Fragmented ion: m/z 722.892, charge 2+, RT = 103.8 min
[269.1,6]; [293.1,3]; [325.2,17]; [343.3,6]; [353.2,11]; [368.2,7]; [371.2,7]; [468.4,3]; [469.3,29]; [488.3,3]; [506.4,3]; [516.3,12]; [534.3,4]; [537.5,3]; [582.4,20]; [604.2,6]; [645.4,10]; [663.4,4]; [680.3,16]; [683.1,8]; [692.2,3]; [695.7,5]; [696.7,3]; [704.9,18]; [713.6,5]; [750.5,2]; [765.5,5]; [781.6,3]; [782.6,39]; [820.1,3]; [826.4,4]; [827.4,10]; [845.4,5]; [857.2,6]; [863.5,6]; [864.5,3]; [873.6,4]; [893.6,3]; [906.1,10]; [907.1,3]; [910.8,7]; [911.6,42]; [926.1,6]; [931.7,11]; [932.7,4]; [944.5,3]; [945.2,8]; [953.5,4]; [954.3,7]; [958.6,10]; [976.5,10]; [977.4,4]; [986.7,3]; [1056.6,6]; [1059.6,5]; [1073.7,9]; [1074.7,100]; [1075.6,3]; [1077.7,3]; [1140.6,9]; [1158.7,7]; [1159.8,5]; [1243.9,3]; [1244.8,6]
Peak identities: y2 at 269.1 | a4 at 343.3 | b4-H2O at 353.2 | y3 at 368.2 | b4 at 371.2 | y4 at 469.3 | b5-H2O at 516.3 | b5 at 534.3 | y5 at 582.4 | b6-H2O at 645.4 | b6 at 663.4 | b7 at 750.5 | y7-NH3 at 765.5 | y7 at 782.6 | b8-H2O at 845.4 | b8 at 863.5 | b8 M+1 at 864.5 | y8-H2O at 893.6 | y8 at 911.6 | b9-H2O at 958.6 | b9 at 976.5 | b9 M+1 at 977.4 | y9-H2O at 1056.6 | b10-H2O at 1059.6 | y9 at 1074.7 | y9 M+1 at 1075.6 | b10 at 1077.7 | b11-H2O at 1158.7 | b11-H2O M+1 at 1159.8 | y11 at 1244.8
Candidate sequences:
* EAGIYESLLTVNK[Label:13C(6)15N(2)]: confident
Calculated mass: 1443.7701 Da; Explained intensity: 64%; Backbone bonds with an ion: 9 of 12; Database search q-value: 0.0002; Protein match: Succinate--CoA ligase [ADP-forming] subunit alpha (sucD, P66866); Residues: 290-302; Species: Staphylococcus aureus; Precursor neutral mass: 1443.769 Da; Order not shown by the fragments: E1-A2, G3-I4, N12-K13

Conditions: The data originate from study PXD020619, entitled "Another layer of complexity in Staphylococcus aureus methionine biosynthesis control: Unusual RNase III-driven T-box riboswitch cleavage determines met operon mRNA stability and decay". Sample from Staphylococcus aureus subsp. aureus str. Newman. Proteins were digested with trypsin. Which fragmentation method? CID. Fragment masses are of low resolution, good to about 0.5 m/z.